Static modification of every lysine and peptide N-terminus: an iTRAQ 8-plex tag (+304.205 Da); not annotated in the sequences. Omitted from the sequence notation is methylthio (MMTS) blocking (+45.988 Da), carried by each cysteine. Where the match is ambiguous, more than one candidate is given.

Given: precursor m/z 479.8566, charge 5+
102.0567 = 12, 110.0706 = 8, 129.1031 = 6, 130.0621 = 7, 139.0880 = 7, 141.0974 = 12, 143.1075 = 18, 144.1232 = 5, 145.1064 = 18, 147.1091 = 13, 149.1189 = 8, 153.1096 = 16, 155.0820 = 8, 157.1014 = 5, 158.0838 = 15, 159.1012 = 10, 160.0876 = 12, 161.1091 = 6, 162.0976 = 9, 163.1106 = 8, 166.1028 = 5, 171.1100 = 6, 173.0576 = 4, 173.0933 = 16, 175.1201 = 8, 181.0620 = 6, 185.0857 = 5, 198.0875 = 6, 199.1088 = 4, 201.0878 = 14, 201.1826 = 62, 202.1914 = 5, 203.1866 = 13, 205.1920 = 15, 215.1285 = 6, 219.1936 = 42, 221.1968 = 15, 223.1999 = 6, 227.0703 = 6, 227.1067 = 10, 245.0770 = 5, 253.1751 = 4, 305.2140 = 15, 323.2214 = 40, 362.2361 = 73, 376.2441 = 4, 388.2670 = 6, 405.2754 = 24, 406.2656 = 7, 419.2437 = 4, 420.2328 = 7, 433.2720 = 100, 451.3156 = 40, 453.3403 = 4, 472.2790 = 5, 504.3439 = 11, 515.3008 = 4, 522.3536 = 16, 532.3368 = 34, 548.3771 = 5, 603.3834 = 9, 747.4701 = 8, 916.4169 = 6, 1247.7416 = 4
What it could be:
- GAVAEDGDELRTEPEAK [high, 90%]
PTMs: only the fixed ones
Chemical formula: C87[13C]14H167N27[15N]2O37
Monoisotopic mass: 2394.2488 Da
Error: -0.9 ppm
Backbone bonds with an ion: 7 of 16
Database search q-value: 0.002
Precursor neutral mass: 2394.247 Da
Labelled peaks: 102.0567 Imm-E, 305.2140 cleaved tag, 362.2361 b1, 405.2754 a2, 433.2720 b2, 451.3156 y1, 504.3439 a3, 522.3536 y2, 532.3368 b3, 603.3834 b4, 1247.7416 y8

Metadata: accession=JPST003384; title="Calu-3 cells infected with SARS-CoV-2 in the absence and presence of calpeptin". The origin of the sample is Homo sapiens. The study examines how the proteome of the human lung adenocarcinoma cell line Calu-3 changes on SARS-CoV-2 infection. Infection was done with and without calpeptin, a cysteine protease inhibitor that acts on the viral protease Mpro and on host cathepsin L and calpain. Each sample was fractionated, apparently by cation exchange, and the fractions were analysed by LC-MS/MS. Sample conditions: strain: Calu-3; material: cells. Digest: trypsin. Instrument: TripleTOF 5600.